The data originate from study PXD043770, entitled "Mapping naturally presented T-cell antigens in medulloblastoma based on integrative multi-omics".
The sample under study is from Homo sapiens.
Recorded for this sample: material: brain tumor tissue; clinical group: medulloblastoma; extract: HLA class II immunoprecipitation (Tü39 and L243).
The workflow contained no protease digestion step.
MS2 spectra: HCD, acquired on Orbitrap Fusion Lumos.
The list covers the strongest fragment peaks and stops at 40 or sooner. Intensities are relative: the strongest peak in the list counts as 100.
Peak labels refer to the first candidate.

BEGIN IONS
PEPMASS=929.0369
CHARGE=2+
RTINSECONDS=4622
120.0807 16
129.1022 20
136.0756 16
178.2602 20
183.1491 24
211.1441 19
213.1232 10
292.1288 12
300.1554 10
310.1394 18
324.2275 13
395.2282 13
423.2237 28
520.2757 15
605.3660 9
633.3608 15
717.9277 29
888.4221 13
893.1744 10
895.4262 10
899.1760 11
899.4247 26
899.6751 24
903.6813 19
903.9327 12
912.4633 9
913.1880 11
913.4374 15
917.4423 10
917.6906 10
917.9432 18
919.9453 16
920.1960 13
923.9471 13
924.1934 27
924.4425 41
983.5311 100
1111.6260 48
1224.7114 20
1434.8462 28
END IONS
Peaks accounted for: [(213.1232, "y2 +PP"), (983.5311, "y9"), (1111.6260, "y10 +K"), (1224.7114, "y11 +I"), (1434.8462, "y13 +PL"), (717.9277, "y13²⁺"), (310.1394, "b3 +[-17.0265]-QTP"), (423.2237, "b4 +L"), (520.2757, "b5 +P"), (633.3608, "b6 +L"), (292.1288, "b3-H2O"), (395.2282, "a4"), (605.3660, "a6"), (183.1491, "PL-CO internal"), (211.1441, "PL internal"), (324.2275, "LPL internal"), (136.0756, "immonium Y")]
Match: [-17.0265]-QTPLPLIKPYSGPRLPP
Confidence: good
Lower-ranked matches: none
Formula: C89H141N21O22
Theoretical neutral mass: 1856.0560 Da
Share of listed intensity explained: 53%
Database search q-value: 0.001
Species: Homo sapiens
Neutral mass: 1856.059 Da